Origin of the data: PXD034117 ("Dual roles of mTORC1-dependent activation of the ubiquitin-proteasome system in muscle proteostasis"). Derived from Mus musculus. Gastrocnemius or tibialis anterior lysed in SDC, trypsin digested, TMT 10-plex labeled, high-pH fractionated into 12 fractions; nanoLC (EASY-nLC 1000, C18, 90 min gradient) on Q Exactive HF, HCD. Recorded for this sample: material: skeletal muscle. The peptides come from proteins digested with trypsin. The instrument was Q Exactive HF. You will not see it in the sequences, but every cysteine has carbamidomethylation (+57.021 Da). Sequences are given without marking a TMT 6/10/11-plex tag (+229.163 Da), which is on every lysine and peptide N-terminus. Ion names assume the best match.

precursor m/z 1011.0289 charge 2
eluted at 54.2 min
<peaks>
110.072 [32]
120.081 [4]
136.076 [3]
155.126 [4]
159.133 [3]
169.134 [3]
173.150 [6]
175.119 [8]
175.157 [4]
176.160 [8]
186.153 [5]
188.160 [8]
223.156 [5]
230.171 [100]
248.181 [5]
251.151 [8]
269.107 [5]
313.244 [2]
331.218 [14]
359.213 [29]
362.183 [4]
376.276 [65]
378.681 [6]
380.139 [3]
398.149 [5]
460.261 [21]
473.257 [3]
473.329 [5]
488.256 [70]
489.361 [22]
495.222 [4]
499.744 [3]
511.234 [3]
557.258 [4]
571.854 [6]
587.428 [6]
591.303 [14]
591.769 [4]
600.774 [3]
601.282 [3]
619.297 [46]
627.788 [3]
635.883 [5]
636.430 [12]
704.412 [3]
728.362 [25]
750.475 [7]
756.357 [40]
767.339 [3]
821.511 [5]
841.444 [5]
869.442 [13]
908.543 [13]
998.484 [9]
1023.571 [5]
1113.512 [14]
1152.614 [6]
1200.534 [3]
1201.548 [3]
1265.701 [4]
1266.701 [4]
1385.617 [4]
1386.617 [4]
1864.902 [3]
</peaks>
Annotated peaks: y1 +K at 376.276 | y2 +I at 489.361 | y3 +F at 636.430 | y4 +N at 750.475 | y5 +A at 821.511 | y6 +S at 908.543 | y7 +D at 1023.571 | y8 +E at 1152.614 | y9 +L at 1265.701 | b1 +E at 359.213 | b2 +E at 488.256 | b3 +M at 619.297 | b4 +H at 756.357 | b5 +L at 869.442 | b6 +E at 998.484 | b6^2+ at 499.744 | b7 +D at 1113.512 | b7^2+ at 557.258 | b8 +S at 1200.534 | b8^2+ at 600.774 | b10 +AN at 1385.617 | b3-H2O at 601.282 | b8-H2O^2+ at 591.769 | a1 at 331.218 | a2 at 460.261 | a3 at 591.303 | a4 at 728.362 | a5 at 841.444 | int(HL-CO) at 223.156 | int(HL) at 251.151 | int(MH) at 269.107 | int(EMH-H2O) at 380.139 | int(EMH) at 398.149 | int(HLED) at 495.222 | int(EMHL) at 511.234 | imm. H at 110.072 | imm. F at 120.081 | cleaved tag at 230.171 | b8 isotope at 1201.548 | y9 isotope at 1266.701 | b10 isotope at 1386.617
Peptide candidates:
  EEMHLEDSANFIK	99%
Chemical formula: C83[13C]8H143N19[15N]2O28S; Share of listed intensity explained: 86%; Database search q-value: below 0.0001; Protein: Sarcoplasmic/endoplasmic reticulum calcium ATPase 2 (Atp2a2, O55143); Position in protein: 573-585; Residues the ladder does not order: none